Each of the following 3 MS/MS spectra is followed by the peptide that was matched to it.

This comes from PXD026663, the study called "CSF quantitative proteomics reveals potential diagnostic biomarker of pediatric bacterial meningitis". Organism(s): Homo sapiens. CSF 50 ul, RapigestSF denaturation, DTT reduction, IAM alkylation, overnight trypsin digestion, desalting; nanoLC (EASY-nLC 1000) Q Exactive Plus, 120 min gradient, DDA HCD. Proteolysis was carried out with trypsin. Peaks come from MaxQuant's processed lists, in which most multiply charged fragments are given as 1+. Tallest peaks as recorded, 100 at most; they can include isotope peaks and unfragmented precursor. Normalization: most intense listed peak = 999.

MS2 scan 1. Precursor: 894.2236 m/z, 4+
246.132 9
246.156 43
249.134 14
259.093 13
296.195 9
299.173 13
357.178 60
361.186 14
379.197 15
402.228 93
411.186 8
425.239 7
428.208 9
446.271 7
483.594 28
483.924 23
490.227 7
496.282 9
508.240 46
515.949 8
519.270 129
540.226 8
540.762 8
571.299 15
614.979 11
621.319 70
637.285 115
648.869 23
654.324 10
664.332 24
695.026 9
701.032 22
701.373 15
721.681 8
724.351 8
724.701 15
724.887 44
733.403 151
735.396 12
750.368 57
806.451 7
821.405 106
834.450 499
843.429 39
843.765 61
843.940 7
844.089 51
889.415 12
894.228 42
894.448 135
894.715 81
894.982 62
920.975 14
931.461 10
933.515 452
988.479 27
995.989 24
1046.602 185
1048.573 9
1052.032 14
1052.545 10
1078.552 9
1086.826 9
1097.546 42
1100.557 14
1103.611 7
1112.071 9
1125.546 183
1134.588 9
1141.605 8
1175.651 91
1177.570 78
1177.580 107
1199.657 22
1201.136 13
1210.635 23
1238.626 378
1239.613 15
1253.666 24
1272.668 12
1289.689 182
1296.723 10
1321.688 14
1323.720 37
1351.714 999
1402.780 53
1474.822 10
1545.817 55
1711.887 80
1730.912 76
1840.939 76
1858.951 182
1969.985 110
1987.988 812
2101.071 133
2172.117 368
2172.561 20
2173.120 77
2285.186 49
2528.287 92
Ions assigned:
y2	246.156
y4	519.270
y6	733.403
y7	834.450
y8	933.515
y9	1046.602
y10	1175.651
y11	1289.689
y12	1402.780
b8	889.415
b9	988.479
b10	1125.546
b11	1238.626
b12	1351.714
b13 2+	724.887
b13 3+	483.594
b14	1545.817
b14 3+	515.949
b17	1858.951
b18	1987.988
b19	2101.071
b19 3+	701.032
b20	2172.117
b20 3+	724.701
b21	2285.186
b23	2528.287
b23 3+	843.429
y11-NH3	1272.668
b16-H2O	1711.887
b17-H2O	1840.939
b17-H2O 2+	920.975
b18-H2O	1969.985
b21-NH3 2+	1134.588
a10	1097.546
a11	1210.635
a12	1323.720
prec 4+	894.228
EE internal	259.093
ALN internal	299.173
LNE internal	357.178
PPPS internal	379.197
PPSE internal	411.186
PPPSE internal	508.240
PPPSEE internal	637.285
b13 3+ isotope	483.924
b19 3+ isotope	701.373
b23 3+ isotope	843.765
b20 isotope	2173.120
Candidates:
- SGNTFRPEVHLLPPPSEELALNELVTLTC[Carbamidomethyl]LAR 99%
Modifications: carbamidomethylation on C29
Formula: C158H257N43O49S
Stretches of unproven order: S1-E8, P15-E17, L27-T28, C29-L30, A31-R32

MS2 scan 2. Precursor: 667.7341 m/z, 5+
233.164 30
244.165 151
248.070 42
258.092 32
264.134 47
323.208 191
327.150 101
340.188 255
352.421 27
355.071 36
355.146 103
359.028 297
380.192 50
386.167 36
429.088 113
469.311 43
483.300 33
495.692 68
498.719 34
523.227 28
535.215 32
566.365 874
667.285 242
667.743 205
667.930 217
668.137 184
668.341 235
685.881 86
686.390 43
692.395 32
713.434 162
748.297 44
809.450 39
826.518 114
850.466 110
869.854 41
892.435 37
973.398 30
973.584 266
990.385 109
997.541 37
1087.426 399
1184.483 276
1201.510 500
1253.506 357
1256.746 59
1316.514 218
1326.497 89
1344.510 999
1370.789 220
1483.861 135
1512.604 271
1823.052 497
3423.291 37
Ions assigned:
y2	244.165
y4	469.311
y5	566.365
y6	713.434
y7	826.518
y8	973.584
y11	1256.746
y13	1370.789
y14	1483.861
y17	1823.052
b2	248.070
b8	990.385
b8 2+	495.692
b9	1087.426
b10	1184.483
b11	1344.510
b13	1512.604
b15 2+	869.854
b9-H2O 2+	535.215
b11-H2O	1326.497
b13-NH3 2+	748.297
a11	1316.514
C[Carbamidomethyl]P internal	258.092
PPK internal	323.208
PEL internal	340.188
C[Carbamidomethyl]PP internal	355.146
Candidates:
- SC[Carbamidomethyl]DKTHTC[Carbamidomethyl]PPC[Carbamidomethyl]PAPELLGGPSVFLFPPKPK 99%
Modifications: carbamidomethylation on C2, carbamidomethylation on C8 and carbamidomethylation on C11
Formula: C150H232N38O42S3
Stretches of unproven order: S1-C2, D3-C8, P12-A13, P14-E15, P20-V22, P27-K28, P29-K30

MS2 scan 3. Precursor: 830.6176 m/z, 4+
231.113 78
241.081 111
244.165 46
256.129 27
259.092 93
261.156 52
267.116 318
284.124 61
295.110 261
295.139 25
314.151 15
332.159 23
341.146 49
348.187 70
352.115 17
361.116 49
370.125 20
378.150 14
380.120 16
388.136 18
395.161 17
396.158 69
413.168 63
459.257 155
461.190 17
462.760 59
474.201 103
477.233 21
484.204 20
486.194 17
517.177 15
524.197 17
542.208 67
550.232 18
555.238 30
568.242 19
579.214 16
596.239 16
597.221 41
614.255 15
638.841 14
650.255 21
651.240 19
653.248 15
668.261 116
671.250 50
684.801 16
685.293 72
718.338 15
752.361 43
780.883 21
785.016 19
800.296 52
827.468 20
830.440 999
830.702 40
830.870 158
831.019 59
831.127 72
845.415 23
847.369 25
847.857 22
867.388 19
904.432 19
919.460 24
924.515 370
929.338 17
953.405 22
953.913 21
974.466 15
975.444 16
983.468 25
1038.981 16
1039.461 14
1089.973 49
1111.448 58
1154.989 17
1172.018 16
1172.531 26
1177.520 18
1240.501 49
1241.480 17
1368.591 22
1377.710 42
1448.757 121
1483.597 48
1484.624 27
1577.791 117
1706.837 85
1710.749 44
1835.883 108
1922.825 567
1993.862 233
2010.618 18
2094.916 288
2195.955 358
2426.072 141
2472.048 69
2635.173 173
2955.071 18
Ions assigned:
y4	459.257
y8	827.468
y9	924.515
y9 2+	462.760
y12 2+	638.841
y13	1377.710
y14	1448.757
y15	1577.791
y16	1706.837
y17	1835.883
y24	2635.173
b5	486.194
b6	614.255
b7	685.293
y15-NH3 2+	780.883
y16-NH3 2+	845.415
y18-NH3 2+	974.466
y19-NH3 2+	1038.981
b6-H2O	596.239
b6-NH3	597.221
b7-NH3	668.261
PAS internal	256.129
PGE internal	284.124
EEE-H2O internal	370.125
EEE internal	388.136
PGEE internal	413.168
EEEE internal	517.177
PGEEE internal	542.208
PGEEEE internal	671.250
Candidates:
- AEGNNQAPGEEEEEEEEATNTHPPASLPSQK 90%
Modifications: none
Formula: C135H207N39O59
Protein match: Chromogranin-A (CHGA, P10645)
Stretches of unproven order: A1-N5, P8-E14, N20-H22, P24-L27, P28-K31